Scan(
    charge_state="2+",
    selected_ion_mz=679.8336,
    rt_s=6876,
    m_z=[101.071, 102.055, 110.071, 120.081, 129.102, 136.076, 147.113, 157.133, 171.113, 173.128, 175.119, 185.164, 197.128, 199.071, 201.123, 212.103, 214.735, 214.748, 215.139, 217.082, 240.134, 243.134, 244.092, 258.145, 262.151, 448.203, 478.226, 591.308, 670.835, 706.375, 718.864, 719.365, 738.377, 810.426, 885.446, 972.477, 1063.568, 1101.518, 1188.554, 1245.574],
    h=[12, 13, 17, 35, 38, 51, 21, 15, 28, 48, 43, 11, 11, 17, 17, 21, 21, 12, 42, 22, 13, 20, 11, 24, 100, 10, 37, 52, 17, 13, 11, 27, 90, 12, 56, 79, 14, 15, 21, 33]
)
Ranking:
- LGSESFFITDSR 99%
PTMs: none | Molecular formula: C60H91N15O21 | Calculated monoisotopic mass: 1357.6514 Da | Precursor mass error: +0.9 ppm | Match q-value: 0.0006 | Precursor neutral mass: 1357.653 Da | Residues the ladder does not order: T9-D10
Annotation:
- E immonium, 102.055
- F immonium, 120.081
- b2, 171.113
- y1, 175.119
- int. IT-18, 197.128
- int. SE-18, 199.071
- int. IT, 215.139
- int. SE, 217.082
- b3-18, 240.134
- b3, 258.145
- y2, 262.151
- y4, 478.226
- y5, 591.308
- y6, 738.377
- y7, 885.446
- y8, 972.477
- y9, 1101.518
- y10, 1188.554
- y11, 1245.574

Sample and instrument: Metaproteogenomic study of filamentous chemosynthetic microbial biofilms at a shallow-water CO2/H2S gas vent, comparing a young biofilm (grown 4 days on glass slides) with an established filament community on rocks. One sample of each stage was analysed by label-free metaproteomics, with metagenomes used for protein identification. Sample details: organism: microbial mat metagenome (Epsilon- and Gammaproteobacteria); material: filamentous microbial biofilm; setting: shallow-water marine gas vent, about 3 m depth; extract: total protein, Laemmli buffer and urea, in-gel trypsin digest; method: label-free nanoLC-MS/MS, C18, Q Exactive HF, data-dependent acquisition. The protease used was trypsin.